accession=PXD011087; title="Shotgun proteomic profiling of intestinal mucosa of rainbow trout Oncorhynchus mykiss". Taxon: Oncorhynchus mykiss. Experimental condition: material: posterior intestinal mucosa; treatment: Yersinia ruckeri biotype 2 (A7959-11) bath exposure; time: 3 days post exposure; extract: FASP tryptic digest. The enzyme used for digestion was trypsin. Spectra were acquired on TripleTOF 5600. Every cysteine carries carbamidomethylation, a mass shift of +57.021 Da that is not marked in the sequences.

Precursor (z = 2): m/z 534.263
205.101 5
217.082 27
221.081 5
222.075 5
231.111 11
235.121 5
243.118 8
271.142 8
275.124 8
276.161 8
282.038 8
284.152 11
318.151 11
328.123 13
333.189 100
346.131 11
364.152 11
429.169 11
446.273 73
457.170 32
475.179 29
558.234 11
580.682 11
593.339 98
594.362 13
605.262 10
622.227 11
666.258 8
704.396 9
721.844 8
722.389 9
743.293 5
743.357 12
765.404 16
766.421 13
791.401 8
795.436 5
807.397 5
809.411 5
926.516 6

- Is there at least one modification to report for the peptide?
  Yes. Modification(s): cyclisation to pyroglutamate on the N-terminus.

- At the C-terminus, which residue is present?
  R = arginine.

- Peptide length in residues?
  Number of residues: 9.

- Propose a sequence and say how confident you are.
  (-17.03)-QFSEFLGTR - 99%

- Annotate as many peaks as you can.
  333.189 [y3]; 593.339 [y5]; 446.273 [y4]; 457.170 [b4-18]; 475.179 [b4]; 217.082 [SE internal]; 328.123 [b3-18]; 231.111 [a2]; 364.152 [FSE internal]; 722.389 [y6]; 791.401 [y7-18]; 809.411 [y7]